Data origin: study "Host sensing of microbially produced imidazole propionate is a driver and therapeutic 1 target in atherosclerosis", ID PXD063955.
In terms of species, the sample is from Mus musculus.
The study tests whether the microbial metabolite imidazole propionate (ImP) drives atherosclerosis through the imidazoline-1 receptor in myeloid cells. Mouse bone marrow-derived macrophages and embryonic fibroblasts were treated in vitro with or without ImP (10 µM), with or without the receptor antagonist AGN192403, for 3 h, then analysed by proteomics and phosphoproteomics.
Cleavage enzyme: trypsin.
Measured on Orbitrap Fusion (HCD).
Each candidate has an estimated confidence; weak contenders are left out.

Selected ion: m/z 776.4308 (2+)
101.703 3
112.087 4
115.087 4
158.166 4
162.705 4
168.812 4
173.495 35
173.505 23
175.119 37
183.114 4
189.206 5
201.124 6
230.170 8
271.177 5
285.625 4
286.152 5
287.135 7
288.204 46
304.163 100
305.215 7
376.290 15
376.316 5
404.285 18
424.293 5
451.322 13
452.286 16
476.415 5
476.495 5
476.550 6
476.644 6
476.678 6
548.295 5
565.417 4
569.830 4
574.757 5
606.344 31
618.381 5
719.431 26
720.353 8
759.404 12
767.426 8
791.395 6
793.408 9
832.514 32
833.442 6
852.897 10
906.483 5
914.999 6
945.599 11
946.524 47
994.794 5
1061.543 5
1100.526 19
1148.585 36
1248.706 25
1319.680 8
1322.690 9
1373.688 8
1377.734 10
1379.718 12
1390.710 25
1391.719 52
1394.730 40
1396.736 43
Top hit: (+304.21)-VSDLLLSTDER - confident
Mass error: -0.4 ppm | Matched intensity: 46% | Taxon: Mus musculus | Stretches of unproven order: S7-D9
Explained peaks:
imm R-NH3	112.09
y1	175.12
LS-H2O internal	183.11
LS internal	201.12
y2-H2O	286.15
y2-NH3	287.14
y2	304.16
intact tag	305.22
a1	376.29
b1	404.29
b3	606.34
b4	719.43
y6	720.35
p-H2O²⁺	767.43
b5	832.51
y7	833.44
b6	945.60
y8	946.52
y9	1061.54
y10	1148.59
b9	1248.71